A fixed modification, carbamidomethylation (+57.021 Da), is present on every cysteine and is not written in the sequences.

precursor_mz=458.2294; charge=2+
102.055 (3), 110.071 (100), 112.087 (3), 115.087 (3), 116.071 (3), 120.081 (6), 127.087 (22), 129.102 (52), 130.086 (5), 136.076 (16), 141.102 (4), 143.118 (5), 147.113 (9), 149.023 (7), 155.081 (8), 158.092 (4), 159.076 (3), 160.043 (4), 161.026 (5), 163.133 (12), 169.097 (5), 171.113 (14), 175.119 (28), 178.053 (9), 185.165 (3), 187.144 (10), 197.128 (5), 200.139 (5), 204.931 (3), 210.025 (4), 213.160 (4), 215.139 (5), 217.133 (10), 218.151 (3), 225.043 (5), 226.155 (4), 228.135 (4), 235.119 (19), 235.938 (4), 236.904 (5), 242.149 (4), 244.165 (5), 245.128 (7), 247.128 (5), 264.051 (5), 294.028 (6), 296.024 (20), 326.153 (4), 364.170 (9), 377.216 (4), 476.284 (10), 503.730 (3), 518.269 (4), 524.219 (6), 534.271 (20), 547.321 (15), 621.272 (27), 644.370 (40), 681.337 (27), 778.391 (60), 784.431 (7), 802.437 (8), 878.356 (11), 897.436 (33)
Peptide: HPFMVER - very likely, 95%
Precursor error: +1.1 ppm
Explained intensity: 36%
Cleavages seen: 4 of 6
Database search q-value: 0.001
Neutral mass: 914.444 Da
Labelled peaks: y1 = 175.119; y4 = 534.271; y5 = 681.337; y6 = 778.391; b2 = 235.119; y1-NH3 = 158.092; imm E = 102.055; imm H = 110.071; imm R-NH3 = 112.087; imm F = 120.081

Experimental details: Proteolysis was carried out with trypsin. What were the spectra measured on? Orbitrap Fusion. Multiply charged fragments may be listed at their singly charged m/z, since the data were charge-deconvoluted.